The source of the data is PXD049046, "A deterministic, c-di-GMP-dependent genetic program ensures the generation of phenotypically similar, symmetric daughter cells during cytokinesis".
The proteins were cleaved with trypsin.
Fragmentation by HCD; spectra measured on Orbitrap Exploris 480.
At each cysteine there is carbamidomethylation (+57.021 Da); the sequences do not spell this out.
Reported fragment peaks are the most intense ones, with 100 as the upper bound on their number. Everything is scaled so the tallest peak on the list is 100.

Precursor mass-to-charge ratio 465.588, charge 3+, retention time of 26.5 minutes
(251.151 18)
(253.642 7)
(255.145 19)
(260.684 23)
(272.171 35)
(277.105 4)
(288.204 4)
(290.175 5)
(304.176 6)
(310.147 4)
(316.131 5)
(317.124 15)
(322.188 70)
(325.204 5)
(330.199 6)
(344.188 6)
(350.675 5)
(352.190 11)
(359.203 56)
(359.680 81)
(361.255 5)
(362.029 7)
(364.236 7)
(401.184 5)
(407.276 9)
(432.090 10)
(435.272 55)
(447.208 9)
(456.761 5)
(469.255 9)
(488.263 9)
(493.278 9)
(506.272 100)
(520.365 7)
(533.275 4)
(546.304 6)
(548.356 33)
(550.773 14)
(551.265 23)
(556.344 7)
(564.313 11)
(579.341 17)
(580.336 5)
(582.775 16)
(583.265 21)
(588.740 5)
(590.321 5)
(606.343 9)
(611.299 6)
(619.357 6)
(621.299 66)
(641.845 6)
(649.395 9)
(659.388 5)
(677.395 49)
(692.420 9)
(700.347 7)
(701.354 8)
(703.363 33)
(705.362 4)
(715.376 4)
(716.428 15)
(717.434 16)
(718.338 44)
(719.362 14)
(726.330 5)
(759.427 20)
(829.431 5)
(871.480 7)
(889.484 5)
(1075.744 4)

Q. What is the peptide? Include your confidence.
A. ALHLLEPDFSPR, 0.99

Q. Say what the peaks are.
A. y2+ (272.171), y3+ (359.203), y4+ (506.272), y4++ (253.642), y5+ (621.299), y6++ (359.680), b3+ (322.188), b4+ (435.272), b5+ (548.356), b6+ (677.395), b8+ (889.484), y2-NH3+ (255.145), y4-H2O+ (488.263), y6-H2O+ (700.347), y6-H2O++ (350.675), b3-H2O+ (304.176), b6-H2O+ (659.388), b6-H2O++ (330.199), a4+ (407.276), int LH (251.151), int LHL (364.236), int HLLE (493.278)